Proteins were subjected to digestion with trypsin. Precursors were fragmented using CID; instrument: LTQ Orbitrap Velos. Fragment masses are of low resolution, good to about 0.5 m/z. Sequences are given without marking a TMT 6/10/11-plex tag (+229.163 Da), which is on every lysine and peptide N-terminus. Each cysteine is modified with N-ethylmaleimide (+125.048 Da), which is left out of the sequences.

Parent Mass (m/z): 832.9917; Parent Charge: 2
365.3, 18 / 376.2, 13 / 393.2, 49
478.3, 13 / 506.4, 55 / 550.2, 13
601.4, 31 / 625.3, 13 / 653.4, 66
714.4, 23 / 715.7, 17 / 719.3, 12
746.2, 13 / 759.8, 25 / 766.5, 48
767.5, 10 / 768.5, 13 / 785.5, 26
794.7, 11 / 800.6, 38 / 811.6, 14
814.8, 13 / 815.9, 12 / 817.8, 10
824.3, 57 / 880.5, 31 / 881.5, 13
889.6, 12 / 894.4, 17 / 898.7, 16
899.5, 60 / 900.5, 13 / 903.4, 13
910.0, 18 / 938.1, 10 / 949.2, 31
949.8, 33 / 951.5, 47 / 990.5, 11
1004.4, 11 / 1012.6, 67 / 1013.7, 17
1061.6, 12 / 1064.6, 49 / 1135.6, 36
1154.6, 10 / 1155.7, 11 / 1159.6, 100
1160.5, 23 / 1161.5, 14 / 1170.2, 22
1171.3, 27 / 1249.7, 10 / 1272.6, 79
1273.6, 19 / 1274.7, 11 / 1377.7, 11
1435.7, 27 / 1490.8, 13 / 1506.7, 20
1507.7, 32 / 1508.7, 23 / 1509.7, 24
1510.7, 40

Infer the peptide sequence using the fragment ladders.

Precursor: m/z 832.9917; charge: 2+; neutral mass: 1663.969 Da.

y ladder from the C-terminus, baseline water + proton = 19.018:
y? 601.4: +582.4 = a gap (residues unknown)
y? 714.4: +113.0 = L/I
y? 785.5: +71.1 = A
y? 899.5: +114.0 = N
y? 1012.6: +113.1 = L/I
y? 1159.6: +147.0 = F
y? 1272.6: +113.0 = L/I
Difference between MH+ and the last y ion: 392.4 = Y with the terminal +229.16

b ladder as read from the N-terminus, with a proton (1.007) as the base:
b1 393.2: +392.2 = Y with the terminal +229.16
b2 506.4: +113.2 = L/I
b3 653.4: +147.0 = F
b4 766.5: +113.1 = L/I
b5 880.5: +114.0 = N
b6 951.5: +71.0 = A
b7 1064.6: +113.1 = L/I
b8 1135.6: +71.0 = A
b9 1249.7: +114.1 = N
b10 1377.7: +128.0 = Q
b11 1490.8: +113.1 = L/I
Beyond the last b ion, up to the whole peptide (MH+, less water): 156.2 = R

The peptide assignment is YLFLNAIANQLR, for which the calculated mass is 1663.961 Da. The ladders do not distinguish L from I.

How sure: 99%
Matched peaks: y10 = 1159.6, y11 = 1272.6, y9 = 1012.6, b3 = 653.4, y8 = 899.5, parent-H2O^2 = 824.3, b2 = 506.4, b7 = 1064.6, b1 = 393.2, b4 = 766.5, b6 = 951.5, b8 = 1135.6, b5 = 880.5, y5 = 601.4, y7 = 785.5, y10 isotope = 1160.5, y6 = 714.4, y11 isotope = 1273.6, a1 = 365.3, y9 isotope = 1013.7, y7-NH3 = 768.5, b5 isotope = 881.5, y8 isotope = 900.5, a2 = 478.3, a3 = 625.3, b11 = 1490.8, b10 = 1377.7, b4 isotope = 767.5, b9 = 1249.7